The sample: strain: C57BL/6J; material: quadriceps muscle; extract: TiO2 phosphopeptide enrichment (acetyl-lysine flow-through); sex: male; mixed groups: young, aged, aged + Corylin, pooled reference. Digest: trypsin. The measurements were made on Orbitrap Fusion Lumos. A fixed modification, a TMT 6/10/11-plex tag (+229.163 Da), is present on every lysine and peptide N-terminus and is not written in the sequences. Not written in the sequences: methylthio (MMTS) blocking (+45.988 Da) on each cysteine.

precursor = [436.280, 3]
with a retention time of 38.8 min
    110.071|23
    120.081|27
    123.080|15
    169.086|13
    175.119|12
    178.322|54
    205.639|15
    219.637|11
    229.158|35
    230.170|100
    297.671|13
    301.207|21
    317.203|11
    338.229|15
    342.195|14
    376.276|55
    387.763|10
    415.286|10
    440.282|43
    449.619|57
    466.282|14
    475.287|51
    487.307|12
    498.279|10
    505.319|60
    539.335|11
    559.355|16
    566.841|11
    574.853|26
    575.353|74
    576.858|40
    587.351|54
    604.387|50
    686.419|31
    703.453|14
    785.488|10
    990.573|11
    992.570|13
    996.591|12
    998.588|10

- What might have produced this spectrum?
  ARFVVEK (confidence 99%)

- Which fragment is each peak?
  y1 +K	376.28
y2 +E	505.32
b1 +A	301.21
b2++ +R	229.16
b4 +FV	703.45
b6++ +VE	466.28
y2-H2O	487.31
b2-NH3	440.28
b3-NH3	587.35
b4-NH3	686.42
b5-NH3	785.49
Imm-F	120.08
intact tag	230.17

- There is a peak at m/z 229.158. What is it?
  m/z 229.158 is b2++: the first 2 residues (AR), charge 2+.

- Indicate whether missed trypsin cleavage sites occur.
  The count is 1, after R2.

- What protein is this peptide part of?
  Prohibitin 1 (Phb1, P67778), residues 196 to 202 (other genes whose proteins hold it: 1).

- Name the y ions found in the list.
  y1 and y2.